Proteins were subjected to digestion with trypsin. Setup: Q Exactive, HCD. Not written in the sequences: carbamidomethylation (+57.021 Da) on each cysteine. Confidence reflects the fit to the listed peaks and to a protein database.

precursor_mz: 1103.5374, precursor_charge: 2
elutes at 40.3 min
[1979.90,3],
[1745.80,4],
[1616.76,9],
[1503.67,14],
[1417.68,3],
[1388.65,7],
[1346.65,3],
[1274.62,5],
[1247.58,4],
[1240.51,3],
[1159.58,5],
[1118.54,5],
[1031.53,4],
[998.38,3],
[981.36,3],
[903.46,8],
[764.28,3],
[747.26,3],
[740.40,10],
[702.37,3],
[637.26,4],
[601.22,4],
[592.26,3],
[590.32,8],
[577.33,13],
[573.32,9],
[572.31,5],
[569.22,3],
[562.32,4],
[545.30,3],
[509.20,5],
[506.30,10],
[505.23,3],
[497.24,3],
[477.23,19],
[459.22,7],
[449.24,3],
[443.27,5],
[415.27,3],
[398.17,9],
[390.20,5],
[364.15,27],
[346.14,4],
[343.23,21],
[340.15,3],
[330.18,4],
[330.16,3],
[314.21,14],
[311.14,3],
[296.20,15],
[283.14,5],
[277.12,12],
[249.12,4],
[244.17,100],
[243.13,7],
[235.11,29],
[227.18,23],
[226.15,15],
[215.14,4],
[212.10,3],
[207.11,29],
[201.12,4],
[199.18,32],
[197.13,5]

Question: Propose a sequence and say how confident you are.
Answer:
1) LISFELDNDQQYYAYVPK [99%]

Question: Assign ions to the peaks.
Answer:
  197.13 internal VP
  199.18 a2
  201.12 internal IS
  207.11 internal SF-28
  215.14 internal EL-28
  226.15 y2-18
  227.18 b2
  235.11 internal SF
  243.13 internal EL
  244.17 y2
  249.12 internal FE-28
  277.12 internal FE
  296.20 b3-18
  314.21 b3
  343.23 y3
  346.14 internal SFE-18
  364.15 internal SFE
  390.20 internal FEL
  398.17 internal YYA
  443.27 b4-18
  477.23 internal ISFE
  497.24 internal YAYV
  505.23 internal FELD
  506.30 y4
  562.32 a5
  572.31 b5-18
  577.33 y5
  590.32 b5
  740.40 y6
  903.46 y7
  1159.58 y9
  1388.65 y11
  1503.67 y12
  1616.76 y13
  1745.80 y14
  1979.90 y16

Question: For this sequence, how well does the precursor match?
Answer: Expected m/z 1103.5388; deviation -1.2 ppm.

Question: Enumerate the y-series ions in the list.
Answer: y2, y3, y4, y5, y6, y7, y9, y11, y12, y13, y14 and y16.